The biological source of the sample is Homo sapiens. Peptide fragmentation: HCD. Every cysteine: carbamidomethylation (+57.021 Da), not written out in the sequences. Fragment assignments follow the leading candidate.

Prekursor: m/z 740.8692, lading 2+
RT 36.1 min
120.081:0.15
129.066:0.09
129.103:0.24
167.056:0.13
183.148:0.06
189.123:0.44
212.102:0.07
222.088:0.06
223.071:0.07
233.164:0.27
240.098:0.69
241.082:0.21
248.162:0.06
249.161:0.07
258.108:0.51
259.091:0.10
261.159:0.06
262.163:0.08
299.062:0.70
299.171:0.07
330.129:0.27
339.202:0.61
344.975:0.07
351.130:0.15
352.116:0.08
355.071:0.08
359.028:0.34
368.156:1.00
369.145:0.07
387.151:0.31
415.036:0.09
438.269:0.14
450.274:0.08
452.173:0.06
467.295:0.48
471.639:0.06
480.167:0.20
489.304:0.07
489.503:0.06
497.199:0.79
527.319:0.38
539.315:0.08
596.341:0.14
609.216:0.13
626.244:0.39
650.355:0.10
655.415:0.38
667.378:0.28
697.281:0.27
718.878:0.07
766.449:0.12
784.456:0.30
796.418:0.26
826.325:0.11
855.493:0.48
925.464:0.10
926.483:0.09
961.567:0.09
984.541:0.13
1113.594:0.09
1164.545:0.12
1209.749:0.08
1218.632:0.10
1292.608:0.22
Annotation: b3 at 368.156, b4 at 497.199, b2 at 240.098, internal PLQ at 339.202, internal QE at 258.108, internal KPLQ at 467.295, y8 at 855.493, y2 at 189.123, b5 at 626.244, y5 at 527.319, y6 at 655.415, internal QEE at 387.151, y7 at 784.456, b6 at 697.281, internal EEA at 330.129, b11 at 1292.608, internal EE-H2O at 241.082, b4-NH3 at 480.167, b3-NH3 at 351.130, internal PLQV at 438.269, y9 at 984.541, b5-NH3 at 609.216, b10 at 1164.545, y7-H2O at 766.449, b7 at 826.325, internal EE at 259.091, y10 at 1113.594, y3-H2O at 299.171, a2 at 212.102, b2-NH3 at 223.071, b2-H2O at 222.088
Call: (-17.03)-QQQEEAEKPLQVA [very high, 99%]
Formula: C63H101N17O24
Calculated monoisotopic mass: 1479.7205 Da
Precursor error: +2.2 ppm
Intensity explained: 68%
Backbone bonds with an ion: 9 of 12
Protein: Myeloid differentiation primary response protein MyD88 (MYD88, Q99836)
Organism: Homo sapiens
Neutral mass: 1479.724 Da
Order taken from the database: Q1-Q2, P9-L10, V12-A13